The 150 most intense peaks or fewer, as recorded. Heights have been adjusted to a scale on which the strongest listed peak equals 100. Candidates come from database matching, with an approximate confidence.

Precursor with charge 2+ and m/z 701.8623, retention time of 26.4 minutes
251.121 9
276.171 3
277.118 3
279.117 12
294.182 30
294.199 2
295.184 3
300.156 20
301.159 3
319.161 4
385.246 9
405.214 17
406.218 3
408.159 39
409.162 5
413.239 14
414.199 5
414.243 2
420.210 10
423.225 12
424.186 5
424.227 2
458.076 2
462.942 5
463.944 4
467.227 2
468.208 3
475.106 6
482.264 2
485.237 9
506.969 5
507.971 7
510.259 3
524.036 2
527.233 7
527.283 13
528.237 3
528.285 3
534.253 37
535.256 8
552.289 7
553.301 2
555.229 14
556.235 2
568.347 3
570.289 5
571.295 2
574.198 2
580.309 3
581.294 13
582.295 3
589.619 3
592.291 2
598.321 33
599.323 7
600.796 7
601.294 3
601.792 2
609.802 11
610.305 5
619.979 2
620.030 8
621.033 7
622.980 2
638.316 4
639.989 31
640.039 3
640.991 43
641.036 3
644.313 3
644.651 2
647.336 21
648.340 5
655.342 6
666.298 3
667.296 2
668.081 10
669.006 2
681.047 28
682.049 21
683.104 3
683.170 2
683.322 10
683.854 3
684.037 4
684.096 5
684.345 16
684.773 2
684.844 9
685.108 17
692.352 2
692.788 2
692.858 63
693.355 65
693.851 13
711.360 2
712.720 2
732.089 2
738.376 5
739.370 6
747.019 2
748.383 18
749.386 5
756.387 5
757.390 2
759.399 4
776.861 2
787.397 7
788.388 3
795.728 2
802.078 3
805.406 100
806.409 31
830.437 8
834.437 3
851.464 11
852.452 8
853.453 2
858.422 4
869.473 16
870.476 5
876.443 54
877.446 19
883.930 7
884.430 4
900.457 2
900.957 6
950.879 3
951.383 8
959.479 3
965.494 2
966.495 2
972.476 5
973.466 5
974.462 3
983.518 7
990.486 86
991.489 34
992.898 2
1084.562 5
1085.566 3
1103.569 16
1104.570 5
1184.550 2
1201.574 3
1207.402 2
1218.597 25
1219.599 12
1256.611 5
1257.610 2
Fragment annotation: {"319.16": "y3 +GDK", "420.21": "y4 +T", "534.25": "y5 +N", "647.34": "y6 +I", "748.38": "y7 +T", "805.41": "y8 +G", "876.44": "y9 +A", "990.49": "y10 +N", "1103.57": "y11 +I", "552.29": "y11^2", "1218.60": "y12 +D", "609.80": "y12^2", "300.16": "b3 +AID", "413.24": "b4 +I", "527.28": "b5 +N", "598.32": "b6 +A", "655.34": "b7 +G", "756.39": "b8 +T", "869.47": "b9 +I", "983.52": "b10 +N", "1084.56": "b11 +T", "1256.61": "b13 +GD", "787.40": "y8-H2O", "972.48": "y10-H2O", "973.47": "y10-NH3", "1201.57": "y12-NH3", "600.80": "y12-H2O^2", "510.26": "b5-NH3", "580.31": "b6-H2O", "581.29": "b6-NH3", "638.32": "b7-NH3", "738.38": "b8-H2O", "851.46": "b9-H2O", "852.45": "b9-NH3", "966.50": "b10-NH3", "385.25": "a4", "692.86": "prec-H2O^2", "693.36": "prec-NH3^2", "414.20": "int. DINA", "301.16": "b3 isotope", "414.24": "b4 isotope", "528.29": "b5 isotope", "535.26": "y5 isotope", "582.30": "b6-NH3 isotope", "599.32": "b6 isotope", "601.29": "y12-H2O^2 isotope", "601.79": "y12-H2O^2 2nd isotope", "610.31": "y12^2 isotope", "648.34": "y6 isotope", "693.85": "prec-NH3^2 isotope", "749.39": "y7 isotope", "757.39": "b8 isotope", "806.41": "y8 isotope", "853.45": "b9-NH3 isotope", "870.48": "b9 isotope", "877.45": "y9 isotope", "974.46": "y10-NH3 isotope", "991.49": "y10 isotope", "1085.57": "b11 isotope", "1104.57": "y11 isotope", "1219.60": "y12 isotope", "1257.61": "b13 isotope"}
First choice: AIDINAGTINTGDK (confident)
Chemical formula: C58H99N17O23 | Precursor mass error: +0.1 ppm | Intensity explained: 61% | Cleavages seen: 11 of 13 | From protein: Imidazolonepropionase (hutI, P64417) | Location: 357-370 | Organism: Staphylococcus aureus | Precursor neutral mass: 1401.710 Da

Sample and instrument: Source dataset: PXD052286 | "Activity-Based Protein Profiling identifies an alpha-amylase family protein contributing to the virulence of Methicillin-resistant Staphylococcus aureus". Origin (species): Staphylococcus aureus. Experimental condition: strain: USA300 JE2; material: cells; medium: tryptic soy agar with 100 mM MgCl2; time: 24 h growth; extract: streptavidin enrichment of probe-labelled proteins. Protein cleavage by trypsin. Fragment spectra were generated by CID and measured on LTQ Orbitrap.